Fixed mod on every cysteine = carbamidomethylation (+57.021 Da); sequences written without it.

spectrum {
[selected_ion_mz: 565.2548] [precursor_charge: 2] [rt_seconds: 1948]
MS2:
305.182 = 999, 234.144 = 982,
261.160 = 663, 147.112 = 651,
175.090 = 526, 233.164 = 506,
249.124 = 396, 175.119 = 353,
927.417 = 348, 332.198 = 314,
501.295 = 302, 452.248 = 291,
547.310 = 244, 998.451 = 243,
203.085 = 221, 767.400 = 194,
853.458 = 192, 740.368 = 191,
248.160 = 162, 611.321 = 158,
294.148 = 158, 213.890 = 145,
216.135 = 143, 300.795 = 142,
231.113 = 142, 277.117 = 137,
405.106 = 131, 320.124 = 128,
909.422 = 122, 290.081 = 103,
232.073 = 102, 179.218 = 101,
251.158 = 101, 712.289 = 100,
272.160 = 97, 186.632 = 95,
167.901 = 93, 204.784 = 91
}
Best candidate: MACEDKFTK
Probability: 0.98
Calculated monoisotopic mass: 1128.4944 Da | Explained intensity: 26% | From protein: Aldehyde oxidase 1 (Aox1, Q9Z0U5) | Protein positions: 1308-1316 | Species: Rattus norvegicus | Observed mass: 1128.495 Da | Order not fixed by the main ion series: E4-F7
Matched peaks:
mz,ion
147.112,y1
175.090,a2
203.085,b2
248.160,y2
405.106,internal-CED
767.400,y6
909.422,y7-H2O
927.417,y7
998.451,y8

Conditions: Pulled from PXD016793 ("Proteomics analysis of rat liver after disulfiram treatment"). The sample is from Rattus norvegicus. Experimental condition: strain: Sprague-Dawley; material: liver; treatment: disulfiram; dose: 100 mg/kg body weight; medium: standard diet; time: 12 weeks. Proteins were subjected to digestion with trypsin. Instrument and fragmentation method: Q Exactive, HCD.